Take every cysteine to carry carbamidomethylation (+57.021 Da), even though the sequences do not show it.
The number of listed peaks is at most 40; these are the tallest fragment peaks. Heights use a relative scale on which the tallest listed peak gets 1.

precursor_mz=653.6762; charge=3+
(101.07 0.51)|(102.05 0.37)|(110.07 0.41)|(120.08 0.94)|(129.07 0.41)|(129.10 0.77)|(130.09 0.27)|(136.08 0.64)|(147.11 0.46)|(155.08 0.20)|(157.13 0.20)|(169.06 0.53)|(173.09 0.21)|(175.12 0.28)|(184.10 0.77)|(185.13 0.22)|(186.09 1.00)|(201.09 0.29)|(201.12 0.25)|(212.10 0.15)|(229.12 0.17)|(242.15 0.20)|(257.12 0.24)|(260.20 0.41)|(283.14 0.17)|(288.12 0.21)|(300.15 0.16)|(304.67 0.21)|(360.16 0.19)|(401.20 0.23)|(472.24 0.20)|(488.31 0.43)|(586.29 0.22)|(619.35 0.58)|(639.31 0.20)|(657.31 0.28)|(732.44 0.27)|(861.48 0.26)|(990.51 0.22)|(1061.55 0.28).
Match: GQATDIAIQAEEIMK[Succinyl]LK (99%)
PTMs: succinylation on K15; Matched intensity: 69%; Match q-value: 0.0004; Species: Mus musculus; Observed mass: 1958.007 Da; Order not shown by the fragments: G1-Q2, T4-A7, I8-Q9
Fragment matches: 101.07 [Q immonium], 102.05 [E immonium], 129.10 [y(1)-H2O], 130.09 [y(1)-NH3], 147.11 [y(1)], 155.08 [internal AT-H2O], 157.13 [internal IA-CO], 169.06 [b(2)-NH3], 173.09 [internal AT], 185.13 [internal IA], 186.09 [b(2)], 201.09 [internal AE], 201.12 [internal DI-CO], 229.12 [internal DI], 242.15 [internal IQ], 257.12 [b(3)], 260.20 [y(2)], 288.12 [internal ATD], 300.15 [internal DIA], 360.16 [internal MK[Succinyl]], 401.20 [internal ATDI], 488.31 [y(3)], 619.35 [y(4)], 639.31 [b(7)-H2O], 657.31 [b(7)], 732.44 [y(5)], 861.48 [y(6)], 990.51 [y(7)], 1061.55 [y(8)]

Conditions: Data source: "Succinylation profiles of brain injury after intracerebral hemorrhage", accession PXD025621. The sample derives from Mus musculus. Recorded for this sample: strain: C57BL/6; material: brain tissue; treatment: sham (saline injection); time: 3 days after surgery; extract: succinyllysine-enriched peptides. Proteins were subjected to digestion with trypsin. Mass spectrometer: Q Exactive HF. Fragmentation method: HCD.